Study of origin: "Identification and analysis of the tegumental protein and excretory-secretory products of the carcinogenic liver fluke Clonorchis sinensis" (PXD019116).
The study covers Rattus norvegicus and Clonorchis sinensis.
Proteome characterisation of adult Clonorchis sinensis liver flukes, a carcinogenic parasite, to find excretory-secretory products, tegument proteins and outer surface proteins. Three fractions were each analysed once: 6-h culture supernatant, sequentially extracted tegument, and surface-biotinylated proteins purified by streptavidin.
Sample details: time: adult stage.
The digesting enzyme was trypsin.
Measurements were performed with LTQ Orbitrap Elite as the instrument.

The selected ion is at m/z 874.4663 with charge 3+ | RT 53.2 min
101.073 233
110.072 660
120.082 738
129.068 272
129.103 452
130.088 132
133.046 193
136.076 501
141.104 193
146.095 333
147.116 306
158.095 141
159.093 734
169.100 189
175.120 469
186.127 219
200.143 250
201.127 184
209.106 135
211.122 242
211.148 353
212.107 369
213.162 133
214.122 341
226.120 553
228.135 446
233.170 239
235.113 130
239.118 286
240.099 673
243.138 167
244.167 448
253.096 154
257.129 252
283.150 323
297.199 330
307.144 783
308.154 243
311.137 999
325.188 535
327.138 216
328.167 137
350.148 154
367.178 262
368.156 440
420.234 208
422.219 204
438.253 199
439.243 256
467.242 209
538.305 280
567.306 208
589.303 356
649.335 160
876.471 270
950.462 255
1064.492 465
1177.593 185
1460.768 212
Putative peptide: QQAGVPAGVVNVIHGAEEAVQFIC[+57.0215]K
Assignment confidence: highly likely
Alternative assignments: none found
Modifications: carbamidomethylation on C24; Chemical formula: C115H185N33O35S; Monoisotopic mass: 2620.3432 Da; Precursor mass error: +12.9 ppm; Matched intensity: 32%; Bonds covered: 5 of 24; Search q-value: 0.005; Source protein: methylmalonate-semialdehyde dehydrogenase (CoA acylating) (CLF_107836, G7YR22); Protein positions: 148-172; Neutral mass: 2620.377 Da; Termini: one end was not made by the enzyme
Explained peaks: 311.137 [b3-NH3], 120.082 [immonium F], 240.099 [b2-NH3], 110.072 [immonium H], 129.103 [y1-H2O], 147.116 [y1], 239.118 [b2-H2O], 538.305 [internal-PAGVVN], 367.178 [b4-H2O], 257.129 [b2], 101.073 [a1], 567.306 [y4], 420.234 [y3], 133.046 [immonium C(cam)], 328.167 [b3], 130.088 [y1-NH3]